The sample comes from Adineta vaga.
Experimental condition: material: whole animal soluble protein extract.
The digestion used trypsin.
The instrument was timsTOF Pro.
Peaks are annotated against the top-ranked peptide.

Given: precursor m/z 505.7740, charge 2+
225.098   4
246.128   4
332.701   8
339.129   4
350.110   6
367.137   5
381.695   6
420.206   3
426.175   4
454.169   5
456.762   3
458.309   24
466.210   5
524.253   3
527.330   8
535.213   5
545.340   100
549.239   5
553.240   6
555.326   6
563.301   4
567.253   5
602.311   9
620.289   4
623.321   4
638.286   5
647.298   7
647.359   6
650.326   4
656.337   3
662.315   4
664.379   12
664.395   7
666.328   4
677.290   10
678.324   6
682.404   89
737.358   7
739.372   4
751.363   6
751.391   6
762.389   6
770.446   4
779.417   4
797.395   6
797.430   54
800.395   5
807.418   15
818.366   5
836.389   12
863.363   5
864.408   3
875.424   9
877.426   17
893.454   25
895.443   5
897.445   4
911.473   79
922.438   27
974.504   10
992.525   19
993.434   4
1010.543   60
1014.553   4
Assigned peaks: y4 = 458.309, y5 = 545.340, y6 = 682.404, y7 = 797.430, y8 = 911.473, b4 = 466.210, b5 = 553.240, b6 = 666.328, b7 = 737.358, y5-H2O = 527.330, y6-H2O = 664.395, y6-H2O 2+ = 332.701, y7-H2O = 779.417, y8-H2O = 893.454, precursor = 1010.543, int HS = 225.098, int NDH = 367.137, int NDHS = 454.169
Top hit: VNDHSLAVR
Conf.: secure, 99%
Molecular formula: C42H71N15O14
Mass error: +2.9 ppm
Explained intensity: 62%
Observed mass: 1009.533 Da
Order taken from the database: V8-R9